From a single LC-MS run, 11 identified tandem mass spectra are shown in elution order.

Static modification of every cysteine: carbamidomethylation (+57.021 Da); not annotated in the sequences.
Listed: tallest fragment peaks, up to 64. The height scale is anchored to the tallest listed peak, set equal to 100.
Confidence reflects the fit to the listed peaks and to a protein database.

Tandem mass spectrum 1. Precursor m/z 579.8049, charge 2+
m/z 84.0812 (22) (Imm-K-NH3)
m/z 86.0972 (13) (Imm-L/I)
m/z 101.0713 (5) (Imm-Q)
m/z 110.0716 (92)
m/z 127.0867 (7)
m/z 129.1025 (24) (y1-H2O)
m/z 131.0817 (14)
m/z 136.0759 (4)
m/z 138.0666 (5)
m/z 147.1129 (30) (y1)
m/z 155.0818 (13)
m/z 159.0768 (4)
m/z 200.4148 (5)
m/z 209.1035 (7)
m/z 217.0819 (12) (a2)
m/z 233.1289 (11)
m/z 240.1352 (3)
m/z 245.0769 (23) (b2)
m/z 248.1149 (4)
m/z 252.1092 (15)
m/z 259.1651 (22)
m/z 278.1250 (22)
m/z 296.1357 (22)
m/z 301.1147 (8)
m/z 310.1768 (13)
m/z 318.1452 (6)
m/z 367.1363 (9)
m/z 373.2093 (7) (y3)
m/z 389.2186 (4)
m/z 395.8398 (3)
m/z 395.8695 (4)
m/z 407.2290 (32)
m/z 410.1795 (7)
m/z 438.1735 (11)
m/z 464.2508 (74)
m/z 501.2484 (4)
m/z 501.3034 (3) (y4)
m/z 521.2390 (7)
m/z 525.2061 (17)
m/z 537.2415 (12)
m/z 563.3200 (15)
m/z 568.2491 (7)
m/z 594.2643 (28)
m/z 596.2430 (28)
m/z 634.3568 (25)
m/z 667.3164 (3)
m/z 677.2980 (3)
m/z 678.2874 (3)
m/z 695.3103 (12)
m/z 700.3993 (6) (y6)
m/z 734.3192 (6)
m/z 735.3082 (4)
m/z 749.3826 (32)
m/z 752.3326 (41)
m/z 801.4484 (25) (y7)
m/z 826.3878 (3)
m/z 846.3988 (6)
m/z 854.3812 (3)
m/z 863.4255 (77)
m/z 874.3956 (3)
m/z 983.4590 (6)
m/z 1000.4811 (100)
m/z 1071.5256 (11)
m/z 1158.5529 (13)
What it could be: {"DEITAQKPEK": "90%"}
Chemical formula: C49H83N13O19
Matched intensity: 16%
Measured neutral mass: 1157.595 Da
Further peaks fit a co-eluting peptide: SAHNDAVGPYK (2+, m/z 579.78): b2 159.0768, b3 296.1357, y2 310.1768, y3 407.2290, b4 410.1795, y4 464.2508, b5 525.2061, y5 563.3200, b6 596.2430, y6 634.3568, b7 695.3103, y7 749.3826, b8 752.3326, y8 863.4255, y9 1000.4811, y10 1071.5256

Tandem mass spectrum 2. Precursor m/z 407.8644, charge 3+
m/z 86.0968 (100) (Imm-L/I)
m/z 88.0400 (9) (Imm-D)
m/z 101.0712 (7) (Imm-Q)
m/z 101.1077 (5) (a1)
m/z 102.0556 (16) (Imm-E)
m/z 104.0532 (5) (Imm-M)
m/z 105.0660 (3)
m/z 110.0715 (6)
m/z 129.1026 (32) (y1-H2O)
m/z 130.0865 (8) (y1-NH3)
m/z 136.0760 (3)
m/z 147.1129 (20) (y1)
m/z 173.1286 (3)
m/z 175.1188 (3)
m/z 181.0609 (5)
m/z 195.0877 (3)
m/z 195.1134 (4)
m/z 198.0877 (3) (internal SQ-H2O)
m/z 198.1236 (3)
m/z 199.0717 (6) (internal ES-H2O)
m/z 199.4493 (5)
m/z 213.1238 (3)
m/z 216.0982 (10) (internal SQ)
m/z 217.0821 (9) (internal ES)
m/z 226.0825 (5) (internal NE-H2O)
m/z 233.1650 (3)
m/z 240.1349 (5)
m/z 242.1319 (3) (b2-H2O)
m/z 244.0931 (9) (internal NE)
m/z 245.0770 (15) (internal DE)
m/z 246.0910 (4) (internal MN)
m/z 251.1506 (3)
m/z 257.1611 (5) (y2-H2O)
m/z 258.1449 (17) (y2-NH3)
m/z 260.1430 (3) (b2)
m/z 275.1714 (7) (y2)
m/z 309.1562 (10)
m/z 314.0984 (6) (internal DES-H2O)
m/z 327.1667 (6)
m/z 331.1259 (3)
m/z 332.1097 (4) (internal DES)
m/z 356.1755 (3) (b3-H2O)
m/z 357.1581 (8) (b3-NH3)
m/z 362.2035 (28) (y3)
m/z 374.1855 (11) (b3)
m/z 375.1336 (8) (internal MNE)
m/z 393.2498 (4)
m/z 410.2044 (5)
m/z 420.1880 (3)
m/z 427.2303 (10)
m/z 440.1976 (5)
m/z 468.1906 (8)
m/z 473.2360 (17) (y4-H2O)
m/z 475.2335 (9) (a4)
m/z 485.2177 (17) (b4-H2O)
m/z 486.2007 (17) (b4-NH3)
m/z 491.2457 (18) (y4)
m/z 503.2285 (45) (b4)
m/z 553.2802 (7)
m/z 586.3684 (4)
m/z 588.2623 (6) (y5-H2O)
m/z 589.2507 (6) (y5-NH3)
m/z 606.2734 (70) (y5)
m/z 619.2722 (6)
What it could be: {"KMNELDESQK": "99%"}
Chemical formula: C49H84N14O20S
Matched intensity: 83%
Measured neutral mass: 1220.571 Da

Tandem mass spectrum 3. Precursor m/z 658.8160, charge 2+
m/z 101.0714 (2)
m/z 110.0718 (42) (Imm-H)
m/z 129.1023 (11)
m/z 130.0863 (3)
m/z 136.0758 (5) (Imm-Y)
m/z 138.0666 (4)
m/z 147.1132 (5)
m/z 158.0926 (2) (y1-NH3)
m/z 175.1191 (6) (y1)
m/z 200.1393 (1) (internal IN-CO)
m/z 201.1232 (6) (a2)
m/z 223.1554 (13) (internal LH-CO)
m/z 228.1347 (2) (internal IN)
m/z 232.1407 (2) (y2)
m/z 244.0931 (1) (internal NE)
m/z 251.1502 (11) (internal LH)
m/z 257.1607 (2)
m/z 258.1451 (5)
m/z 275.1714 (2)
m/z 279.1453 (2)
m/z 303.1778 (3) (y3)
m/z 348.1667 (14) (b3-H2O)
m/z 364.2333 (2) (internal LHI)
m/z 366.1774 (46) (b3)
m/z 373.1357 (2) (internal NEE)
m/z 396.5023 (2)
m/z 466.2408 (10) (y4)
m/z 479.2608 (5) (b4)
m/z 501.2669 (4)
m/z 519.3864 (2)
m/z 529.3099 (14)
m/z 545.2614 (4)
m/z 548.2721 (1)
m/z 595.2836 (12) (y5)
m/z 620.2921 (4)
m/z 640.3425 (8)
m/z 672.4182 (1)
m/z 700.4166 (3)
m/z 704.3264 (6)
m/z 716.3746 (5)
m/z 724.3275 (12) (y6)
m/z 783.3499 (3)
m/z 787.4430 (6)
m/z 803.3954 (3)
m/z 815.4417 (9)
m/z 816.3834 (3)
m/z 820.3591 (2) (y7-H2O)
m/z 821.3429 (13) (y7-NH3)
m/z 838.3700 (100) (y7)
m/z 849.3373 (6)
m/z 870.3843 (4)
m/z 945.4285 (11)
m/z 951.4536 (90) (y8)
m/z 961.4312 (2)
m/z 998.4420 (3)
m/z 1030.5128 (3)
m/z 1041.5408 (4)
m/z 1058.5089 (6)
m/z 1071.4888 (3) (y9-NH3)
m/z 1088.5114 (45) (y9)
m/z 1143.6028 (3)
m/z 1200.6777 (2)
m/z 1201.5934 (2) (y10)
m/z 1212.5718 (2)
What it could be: {"DLHINEEYAGR": "99%"}
Chemical formula: C56H85N17O20
Matched intensity: 74%
Measured neutral mass: 1315.617 Da

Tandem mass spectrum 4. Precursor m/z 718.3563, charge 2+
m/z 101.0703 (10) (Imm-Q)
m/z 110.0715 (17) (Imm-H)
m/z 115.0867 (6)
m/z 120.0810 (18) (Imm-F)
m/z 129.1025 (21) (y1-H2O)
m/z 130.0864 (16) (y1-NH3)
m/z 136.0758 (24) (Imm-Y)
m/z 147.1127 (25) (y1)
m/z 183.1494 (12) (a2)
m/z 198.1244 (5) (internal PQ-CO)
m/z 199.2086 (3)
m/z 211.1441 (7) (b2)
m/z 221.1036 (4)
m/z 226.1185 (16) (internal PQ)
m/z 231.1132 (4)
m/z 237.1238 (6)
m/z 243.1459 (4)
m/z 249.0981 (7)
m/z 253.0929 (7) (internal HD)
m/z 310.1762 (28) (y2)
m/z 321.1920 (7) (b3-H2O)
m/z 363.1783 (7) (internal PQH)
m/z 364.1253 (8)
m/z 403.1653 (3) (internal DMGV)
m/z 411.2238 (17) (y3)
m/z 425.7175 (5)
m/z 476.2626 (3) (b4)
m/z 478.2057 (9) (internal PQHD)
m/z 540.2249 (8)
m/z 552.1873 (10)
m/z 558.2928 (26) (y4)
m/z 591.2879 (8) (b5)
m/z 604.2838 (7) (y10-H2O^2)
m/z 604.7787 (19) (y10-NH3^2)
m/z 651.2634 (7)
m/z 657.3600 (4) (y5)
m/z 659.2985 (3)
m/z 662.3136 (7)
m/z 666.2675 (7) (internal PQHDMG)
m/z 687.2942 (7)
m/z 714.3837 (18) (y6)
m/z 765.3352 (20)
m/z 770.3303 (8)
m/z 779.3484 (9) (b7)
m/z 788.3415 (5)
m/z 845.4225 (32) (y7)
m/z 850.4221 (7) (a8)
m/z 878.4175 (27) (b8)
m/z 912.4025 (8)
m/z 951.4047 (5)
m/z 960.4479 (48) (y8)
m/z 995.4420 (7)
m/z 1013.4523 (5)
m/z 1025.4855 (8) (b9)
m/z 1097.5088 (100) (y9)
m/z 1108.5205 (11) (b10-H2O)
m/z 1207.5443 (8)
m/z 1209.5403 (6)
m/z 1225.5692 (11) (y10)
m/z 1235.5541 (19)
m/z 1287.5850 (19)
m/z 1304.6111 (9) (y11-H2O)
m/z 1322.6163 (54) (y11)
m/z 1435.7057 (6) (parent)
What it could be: {"LPQHDMGVFTYK": "99%"}
Chemical formula: C66H98N16O18S
Matched intensity: 77%
Measured neutral mass: 1434.698 Da

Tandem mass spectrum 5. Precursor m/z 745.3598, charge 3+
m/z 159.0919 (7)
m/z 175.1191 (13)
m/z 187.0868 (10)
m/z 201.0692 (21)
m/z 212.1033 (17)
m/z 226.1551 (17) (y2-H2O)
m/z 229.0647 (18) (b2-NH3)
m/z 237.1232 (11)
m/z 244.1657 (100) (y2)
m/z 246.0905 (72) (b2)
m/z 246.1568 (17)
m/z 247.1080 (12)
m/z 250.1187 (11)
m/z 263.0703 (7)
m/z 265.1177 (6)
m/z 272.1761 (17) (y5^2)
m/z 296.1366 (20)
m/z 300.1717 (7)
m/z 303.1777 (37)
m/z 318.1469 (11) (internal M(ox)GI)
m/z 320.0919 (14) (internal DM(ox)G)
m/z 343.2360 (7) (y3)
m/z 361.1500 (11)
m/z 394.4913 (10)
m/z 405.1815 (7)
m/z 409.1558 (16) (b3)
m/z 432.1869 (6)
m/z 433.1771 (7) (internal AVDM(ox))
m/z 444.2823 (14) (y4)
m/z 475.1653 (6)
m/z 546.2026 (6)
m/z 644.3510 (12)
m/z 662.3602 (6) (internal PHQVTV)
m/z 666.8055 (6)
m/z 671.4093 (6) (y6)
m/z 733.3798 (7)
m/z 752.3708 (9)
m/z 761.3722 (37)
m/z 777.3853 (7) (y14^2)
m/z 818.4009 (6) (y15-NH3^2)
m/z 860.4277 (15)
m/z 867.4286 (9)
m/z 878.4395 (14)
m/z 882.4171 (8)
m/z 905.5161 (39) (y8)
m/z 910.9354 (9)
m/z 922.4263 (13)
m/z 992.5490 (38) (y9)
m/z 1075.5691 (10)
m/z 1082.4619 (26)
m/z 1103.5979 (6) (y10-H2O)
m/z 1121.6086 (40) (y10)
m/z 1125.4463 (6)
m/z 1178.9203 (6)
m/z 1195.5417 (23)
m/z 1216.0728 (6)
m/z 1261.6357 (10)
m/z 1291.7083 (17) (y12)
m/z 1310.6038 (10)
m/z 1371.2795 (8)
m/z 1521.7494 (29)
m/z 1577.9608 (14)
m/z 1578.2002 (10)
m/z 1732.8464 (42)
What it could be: {"MNYTAVDM(ox)GIESPHQVTVPK at M+1": "90%"}
Chemical formula: C96H153N25O32S2
Matched intensity: 44%
Measured neutral mass: 2233.058 Da (M+1 peak)

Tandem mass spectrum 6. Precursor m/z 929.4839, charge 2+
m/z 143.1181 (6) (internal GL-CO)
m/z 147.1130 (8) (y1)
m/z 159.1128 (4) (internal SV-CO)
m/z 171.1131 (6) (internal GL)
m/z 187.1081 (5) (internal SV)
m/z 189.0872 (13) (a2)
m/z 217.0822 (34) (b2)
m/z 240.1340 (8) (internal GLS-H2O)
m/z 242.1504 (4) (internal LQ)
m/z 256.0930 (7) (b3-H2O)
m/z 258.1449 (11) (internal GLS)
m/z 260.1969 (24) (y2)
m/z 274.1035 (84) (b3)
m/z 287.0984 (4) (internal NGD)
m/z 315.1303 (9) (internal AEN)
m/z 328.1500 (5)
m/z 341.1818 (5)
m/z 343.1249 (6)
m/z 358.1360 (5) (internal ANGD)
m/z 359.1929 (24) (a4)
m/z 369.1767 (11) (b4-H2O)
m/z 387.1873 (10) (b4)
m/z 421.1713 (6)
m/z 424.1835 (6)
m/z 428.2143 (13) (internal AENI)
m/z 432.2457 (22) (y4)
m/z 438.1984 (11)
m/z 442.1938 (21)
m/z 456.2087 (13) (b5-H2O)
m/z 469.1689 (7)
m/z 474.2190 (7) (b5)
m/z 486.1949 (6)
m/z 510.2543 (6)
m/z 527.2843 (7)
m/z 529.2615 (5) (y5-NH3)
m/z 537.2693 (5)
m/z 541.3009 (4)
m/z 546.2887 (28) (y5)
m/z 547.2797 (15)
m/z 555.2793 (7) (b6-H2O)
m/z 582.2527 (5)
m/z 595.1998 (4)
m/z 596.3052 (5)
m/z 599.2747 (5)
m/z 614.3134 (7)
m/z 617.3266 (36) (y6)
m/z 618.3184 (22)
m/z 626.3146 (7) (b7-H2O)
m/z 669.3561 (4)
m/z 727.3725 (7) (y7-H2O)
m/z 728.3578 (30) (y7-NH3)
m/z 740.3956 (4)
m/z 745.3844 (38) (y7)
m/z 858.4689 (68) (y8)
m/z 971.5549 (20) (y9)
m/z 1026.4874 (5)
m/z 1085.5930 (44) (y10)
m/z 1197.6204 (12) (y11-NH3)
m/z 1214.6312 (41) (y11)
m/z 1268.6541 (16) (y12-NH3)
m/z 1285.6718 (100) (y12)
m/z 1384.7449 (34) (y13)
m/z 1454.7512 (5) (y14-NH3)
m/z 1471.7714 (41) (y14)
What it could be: {"SEGLSVAENILQANGDIK": "99%"}
Chemical formula: C78H132N22O30
Matched intensity: 83%
Measured neutral mass: 1856.953 Da

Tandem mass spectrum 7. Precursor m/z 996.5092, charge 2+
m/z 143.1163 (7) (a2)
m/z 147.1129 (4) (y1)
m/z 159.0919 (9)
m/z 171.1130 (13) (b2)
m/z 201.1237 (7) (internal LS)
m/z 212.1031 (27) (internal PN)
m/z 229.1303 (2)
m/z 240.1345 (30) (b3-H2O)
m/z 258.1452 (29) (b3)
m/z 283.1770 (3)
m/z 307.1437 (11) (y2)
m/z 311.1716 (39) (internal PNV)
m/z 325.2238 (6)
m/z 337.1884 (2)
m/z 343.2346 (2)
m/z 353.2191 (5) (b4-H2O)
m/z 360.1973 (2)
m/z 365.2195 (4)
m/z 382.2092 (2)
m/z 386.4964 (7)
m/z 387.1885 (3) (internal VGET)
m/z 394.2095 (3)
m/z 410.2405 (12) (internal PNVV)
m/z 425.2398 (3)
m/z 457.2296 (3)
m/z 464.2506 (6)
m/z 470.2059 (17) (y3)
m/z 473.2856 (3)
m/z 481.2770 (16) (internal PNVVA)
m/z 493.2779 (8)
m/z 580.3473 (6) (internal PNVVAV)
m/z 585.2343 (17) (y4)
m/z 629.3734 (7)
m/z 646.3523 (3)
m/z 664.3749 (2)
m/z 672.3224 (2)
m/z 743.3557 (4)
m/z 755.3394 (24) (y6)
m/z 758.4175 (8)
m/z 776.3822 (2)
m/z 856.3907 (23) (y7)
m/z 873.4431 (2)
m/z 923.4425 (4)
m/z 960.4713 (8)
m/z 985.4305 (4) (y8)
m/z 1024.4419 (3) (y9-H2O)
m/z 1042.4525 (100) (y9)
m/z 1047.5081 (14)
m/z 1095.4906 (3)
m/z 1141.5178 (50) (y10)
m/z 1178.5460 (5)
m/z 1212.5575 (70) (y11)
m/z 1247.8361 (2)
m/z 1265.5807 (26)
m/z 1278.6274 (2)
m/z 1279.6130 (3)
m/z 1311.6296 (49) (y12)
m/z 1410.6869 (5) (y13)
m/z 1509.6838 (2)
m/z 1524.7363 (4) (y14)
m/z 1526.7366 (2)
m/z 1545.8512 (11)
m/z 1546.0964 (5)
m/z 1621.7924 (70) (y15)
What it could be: {"GLSLPNVVAVGETGLDYCK": "99%"}
Chemical formula: C87H142N22O29S
Matched intensity: 78%
Measured neutral mass: 1991.004 Da

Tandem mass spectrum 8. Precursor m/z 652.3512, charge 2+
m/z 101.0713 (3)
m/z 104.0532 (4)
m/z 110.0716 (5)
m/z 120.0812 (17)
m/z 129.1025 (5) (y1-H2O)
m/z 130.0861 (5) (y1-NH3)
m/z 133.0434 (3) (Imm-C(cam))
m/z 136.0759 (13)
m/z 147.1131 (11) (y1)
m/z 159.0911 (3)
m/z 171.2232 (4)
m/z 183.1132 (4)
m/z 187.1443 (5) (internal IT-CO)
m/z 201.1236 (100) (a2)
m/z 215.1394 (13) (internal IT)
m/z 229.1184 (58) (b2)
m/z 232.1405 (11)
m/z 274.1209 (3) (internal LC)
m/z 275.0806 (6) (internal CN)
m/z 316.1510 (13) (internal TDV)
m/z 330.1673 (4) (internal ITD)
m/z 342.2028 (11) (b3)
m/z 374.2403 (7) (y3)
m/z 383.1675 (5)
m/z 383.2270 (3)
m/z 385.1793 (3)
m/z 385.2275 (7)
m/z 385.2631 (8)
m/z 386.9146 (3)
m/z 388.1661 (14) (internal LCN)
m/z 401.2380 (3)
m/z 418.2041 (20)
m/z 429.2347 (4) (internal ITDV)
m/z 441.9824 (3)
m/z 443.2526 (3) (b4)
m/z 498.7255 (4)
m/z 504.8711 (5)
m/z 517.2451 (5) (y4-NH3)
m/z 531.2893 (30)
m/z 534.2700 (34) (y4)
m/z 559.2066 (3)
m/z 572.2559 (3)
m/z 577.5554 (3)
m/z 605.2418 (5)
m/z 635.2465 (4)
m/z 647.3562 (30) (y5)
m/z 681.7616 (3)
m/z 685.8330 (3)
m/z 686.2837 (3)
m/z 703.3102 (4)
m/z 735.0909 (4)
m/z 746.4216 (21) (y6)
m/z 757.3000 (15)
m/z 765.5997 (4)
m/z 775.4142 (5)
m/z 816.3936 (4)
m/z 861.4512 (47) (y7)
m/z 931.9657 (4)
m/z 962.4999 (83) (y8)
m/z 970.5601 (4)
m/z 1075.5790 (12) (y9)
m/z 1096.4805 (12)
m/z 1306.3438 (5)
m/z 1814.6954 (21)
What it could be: {"DLITDVLCNIK": "99%"}
Chemical formula: C56H98N14O19S
Matched intensity: 65%
Measured neutral mass: 1302.688 Da

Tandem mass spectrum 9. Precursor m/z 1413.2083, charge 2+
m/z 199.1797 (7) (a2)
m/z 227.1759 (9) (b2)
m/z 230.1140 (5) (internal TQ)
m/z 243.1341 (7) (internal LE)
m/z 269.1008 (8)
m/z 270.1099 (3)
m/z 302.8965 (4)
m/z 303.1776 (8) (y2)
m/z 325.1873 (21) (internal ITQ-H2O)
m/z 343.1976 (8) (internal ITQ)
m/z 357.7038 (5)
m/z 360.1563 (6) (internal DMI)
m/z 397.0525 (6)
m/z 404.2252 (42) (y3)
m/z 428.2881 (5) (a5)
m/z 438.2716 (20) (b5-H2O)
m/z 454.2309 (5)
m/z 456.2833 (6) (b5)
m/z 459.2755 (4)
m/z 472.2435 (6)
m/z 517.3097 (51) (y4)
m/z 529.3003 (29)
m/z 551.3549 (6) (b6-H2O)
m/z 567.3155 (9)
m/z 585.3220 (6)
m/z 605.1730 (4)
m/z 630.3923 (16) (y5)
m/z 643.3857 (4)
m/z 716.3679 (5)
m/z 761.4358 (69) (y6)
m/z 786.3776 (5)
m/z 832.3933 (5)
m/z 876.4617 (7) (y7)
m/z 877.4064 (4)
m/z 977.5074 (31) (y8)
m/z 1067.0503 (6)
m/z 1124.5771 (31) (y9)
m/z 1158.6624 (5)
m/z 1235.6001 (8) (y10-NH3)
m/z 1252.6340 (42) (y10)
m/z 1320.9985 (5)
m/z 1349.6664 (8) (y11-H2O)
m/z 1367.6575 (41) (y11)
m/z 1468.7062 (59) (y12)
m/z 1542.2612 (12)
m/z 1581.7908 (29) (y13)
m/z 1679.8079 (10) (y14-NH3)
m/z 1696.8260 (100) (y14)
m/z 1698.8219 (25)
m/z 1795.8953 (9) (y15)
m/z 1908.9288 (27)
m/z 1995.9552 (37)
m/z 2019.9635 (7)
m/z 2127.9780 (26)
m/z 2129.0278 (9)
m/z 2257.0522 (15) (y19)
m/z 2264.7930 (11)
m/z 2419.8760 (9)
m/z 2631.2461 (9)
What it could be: {"LIAGTLEMSNVDLTDQFTDMIITQR": "99%"}
Chemical formula: C121H201N31O42S2
Matched intensity: 69%
Measured neutral mass: 2824.402 Da

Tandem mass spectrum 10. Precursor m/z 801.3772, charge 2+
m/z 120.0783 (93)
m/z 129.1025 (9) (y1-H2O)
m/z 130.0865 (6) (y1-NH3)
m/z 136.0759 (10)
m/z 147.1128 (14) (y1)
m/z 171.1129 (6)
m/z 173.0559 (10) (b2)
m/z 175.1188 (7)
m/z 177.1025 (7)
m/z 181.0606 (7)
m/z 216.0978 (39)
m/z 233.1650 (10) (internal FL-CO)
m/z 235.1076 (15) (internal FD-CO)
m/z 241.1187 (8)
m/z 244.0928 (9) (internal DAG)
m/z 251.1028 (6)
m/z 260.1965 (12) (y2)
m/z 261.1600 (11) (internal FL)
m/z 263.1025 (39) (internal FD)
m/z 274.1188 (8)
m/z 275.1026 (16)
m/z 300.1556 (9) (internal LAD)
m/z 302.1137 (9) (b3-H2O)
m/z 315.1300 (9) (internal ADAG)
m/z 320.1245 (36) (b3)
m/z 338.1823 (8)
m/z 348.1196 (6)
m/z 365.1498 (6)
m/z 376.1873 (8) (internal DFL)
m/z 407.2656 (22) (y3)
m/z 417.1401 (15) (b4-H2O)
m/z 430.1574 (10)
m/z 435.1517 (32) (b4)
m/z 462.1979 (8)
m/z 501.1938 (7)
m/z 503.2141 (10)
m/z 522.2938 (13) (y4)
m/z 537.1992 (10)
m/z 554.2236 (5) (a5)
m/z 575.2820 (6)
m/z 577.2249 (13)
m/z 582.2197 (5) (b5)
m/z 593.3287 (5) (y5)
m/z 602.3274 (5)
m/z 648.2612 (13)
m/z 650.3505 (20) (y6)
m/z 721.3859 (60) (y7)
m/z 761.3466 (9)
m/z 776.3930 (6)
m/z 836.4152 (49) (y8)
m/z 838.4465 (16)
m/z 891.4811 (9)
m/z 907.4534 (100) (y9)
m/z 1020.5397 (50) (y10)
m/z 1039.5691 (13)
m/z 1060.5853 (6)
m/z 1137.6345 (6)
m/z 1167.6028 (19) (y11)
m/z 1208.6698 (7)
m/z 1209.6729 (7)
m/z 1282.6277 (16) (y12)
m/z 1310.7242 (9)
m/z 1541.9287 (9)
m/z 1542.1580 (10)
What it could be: {"DGFDFLADAGADFIK": "99%"}
Chemical formula: C74H104N16O24
Matched intensity: 60%
Measured neutral mass: 1600.740 Da

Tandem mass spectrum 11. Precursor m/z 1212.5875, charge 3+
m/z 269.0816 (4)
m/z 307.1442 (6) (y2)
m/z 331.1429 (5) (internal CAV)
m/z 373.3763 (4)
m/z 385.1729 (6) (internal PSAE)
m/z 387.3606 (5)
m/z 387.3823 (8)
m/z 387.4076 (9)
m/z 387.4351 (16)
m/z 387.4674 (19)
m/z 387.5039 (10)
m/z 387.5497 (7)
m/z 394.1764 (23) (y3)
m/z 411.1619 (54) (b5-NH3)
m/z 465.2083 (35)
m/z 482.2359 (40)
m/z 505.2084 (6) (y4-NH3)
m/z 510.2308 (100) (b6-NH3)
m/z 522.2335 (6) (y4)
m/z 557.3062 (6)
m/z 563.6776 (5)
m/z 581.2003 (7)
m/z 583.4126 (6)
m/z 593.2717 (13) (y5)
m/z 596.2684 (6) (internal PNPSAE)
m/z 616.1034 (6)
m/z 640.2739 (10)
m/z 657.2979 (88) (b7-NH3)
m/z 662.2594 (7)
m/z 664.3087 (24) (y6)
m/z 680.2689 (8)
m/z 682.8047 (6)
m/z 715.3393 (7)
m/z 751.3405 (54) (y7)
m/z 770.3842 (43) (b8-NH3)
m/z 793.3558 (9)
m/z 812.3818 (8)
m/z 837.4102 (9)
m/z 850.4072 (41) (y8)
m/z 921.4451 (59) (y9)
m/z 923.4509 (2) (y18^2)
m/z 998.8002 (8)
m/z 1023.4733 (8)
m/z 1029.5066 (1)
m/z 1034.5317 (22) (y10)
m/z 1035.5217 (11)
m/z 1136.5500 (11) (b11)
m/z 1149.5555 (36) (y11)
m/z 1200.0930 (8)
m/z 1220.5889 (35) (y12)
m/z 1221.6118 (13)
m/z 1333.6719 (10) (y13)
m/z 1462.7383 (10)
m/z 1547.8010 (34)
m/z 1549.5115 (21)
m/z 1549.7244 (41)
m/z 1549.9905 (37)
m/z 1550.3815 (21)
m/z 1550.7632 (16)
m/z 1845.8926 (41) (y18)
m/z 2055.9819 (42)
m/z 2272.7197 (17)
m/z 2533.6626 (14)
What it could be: {"QGANGVFIFSDCAVIPNPSAEQLADIAVSAAQSCK": "90%"}
Chemical formula: C156H247N43O53S2
Matched intensity: 55%
Measured neutral mass: 3634.741 Da

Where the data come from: Cleaved with trypsin. Tandem mass spectra were obtained on Q Exactive.